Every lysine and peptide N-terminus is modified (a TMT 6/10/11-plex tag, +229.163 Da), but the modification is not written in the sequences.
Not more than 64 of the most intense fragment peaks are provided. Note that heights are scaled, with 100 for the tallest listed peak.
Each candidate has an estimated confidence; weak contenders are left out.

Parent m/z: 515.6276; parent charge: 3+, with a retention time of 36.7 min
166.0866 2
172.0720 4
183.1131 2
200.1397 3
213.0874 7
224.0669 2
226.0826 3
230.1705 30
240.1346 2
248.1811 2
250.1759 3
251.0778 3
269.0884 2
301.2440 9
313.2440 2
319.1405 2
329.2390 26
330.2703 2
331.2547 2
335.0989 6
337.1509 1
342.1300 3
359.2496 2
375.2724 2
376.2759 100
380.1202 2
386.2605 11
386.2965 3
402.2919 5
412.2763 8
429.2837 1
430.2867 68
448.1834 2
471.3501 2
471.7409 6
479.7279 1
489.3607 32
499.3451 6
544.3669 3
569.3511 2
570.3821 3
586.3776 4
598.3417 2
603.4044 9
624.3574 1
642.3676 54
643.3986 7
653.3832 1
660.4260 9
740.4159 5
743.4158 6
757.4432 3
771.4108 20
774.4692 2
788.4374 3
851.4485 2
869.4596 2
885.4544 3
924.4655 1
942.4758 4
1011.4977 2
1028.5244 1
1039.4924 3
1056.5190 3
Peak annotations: 376.2759 y1 +K, 489.3607 y2 +I, 603.4044 y3 +N, 660.4260 y4 +G, 774.4692 y5 +N, 329.2390 b1 +V, 430.2867 b2 +T, 642.3676 b4 +PD, 771.4108 b5 +E, 885.4544 b6 +N, 942.4758 b7 +G, 1056.5190 b8 +N, 359.2496 y1-NH3, 471.3501 y2-H2O, 586.3776 y3-NH3, 643.3986 y4-NH3, 757.4432 y5-NH3, 412.2763 b2-H2O, 624.3574 b4-H2O, 924.4655 b7-H2O, 1039.4924 b8-NH3, 301.2440 a1, 402.2919 a2, 499.3451 a3, 743.4158 a5, 1028.5244 a8, 172.0720 internal NG, 213.0874 internal PD, 342.1300 internal PDE, 230.1705 intact tag
Proposed sequence: VTPDENGNIK
Certainty: 99%
Alternative assignments: none
Modifications: only the fixed ones; Elemental formula: C61[13C]8H115N15[15N]2O22; Share of listed intensity explained: 83%; Bonds covered: 8 of 9; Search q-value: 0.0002; Order not shown by the fragments: P3-D4

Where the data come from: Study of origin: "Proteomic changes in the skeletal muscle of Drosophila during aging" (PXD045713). Origin (species): Drosophila melanogaster. Sample details: run type: fraction series; strain: w1118; material: thorax (skeletal muscle), male; mixed conditions: age 1 week and 8 weeks; fraction: 11. The proteins underwent trypsin digestion. The instrument in this experiment was Orbitrap Fusion; ions were fragmented by HCD.